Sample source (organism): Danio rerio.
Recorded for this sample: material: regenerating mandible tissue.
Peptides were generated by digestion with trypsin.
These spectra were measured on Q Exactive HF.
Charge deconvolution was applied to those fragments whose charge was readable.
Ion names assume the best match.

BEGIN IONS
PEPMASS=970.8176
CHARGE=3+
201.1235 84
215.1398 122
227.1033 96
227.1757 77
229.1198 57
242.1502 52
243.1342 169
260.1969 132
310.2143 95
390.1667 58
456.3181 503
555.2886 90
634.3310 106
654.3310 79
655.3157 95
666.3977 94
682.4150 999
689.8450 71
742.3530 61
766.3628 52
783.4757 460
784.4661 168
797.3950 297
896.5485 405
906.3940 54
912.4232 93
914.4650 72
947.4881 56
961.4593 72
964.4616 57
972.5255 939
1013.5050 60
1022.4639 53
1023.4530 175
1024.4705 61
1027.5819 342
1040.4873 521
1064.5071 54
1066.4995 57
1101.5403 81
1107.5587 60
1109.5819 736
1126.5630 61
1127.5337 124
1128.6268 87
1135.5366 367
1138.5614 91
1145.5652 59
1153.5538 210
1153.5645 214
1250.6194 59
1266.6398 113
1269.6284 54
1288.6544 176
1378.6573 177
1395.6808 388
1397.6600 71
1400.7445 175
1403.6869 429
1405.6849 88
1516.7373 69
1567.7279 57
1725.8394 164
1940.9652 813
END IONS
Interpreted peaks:
ion	m/z
y2	260.1969
internal PVL	310.2143
y4	456.3181
y6	682.4150
b11 2+	689.8450
b6	766.3628
y7	783.4757
y8	896.5485
b8	1023.4530
b17 2+	1064.5071
b11	1378.6573
Call: [Gln->pyro-Glu]-QHFIQEEQILEIDC[Carbamidomethyl]TM[Oxidation]LTPEPVLK
Estimated probability: 85%
Molecular formula: C129H204N30O42S2
Intensity explained: 26%
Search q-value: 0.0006
From protein: Glycine--tRNA ligase (gars1, A0AB13A8A7)
Position in protein: 177-200
Organism: Danio rerio
Stretches of unproven order: Q1-E6, E7-Q8, I9-E11, I12-M16, P19-E20, P21-V22, L23-K24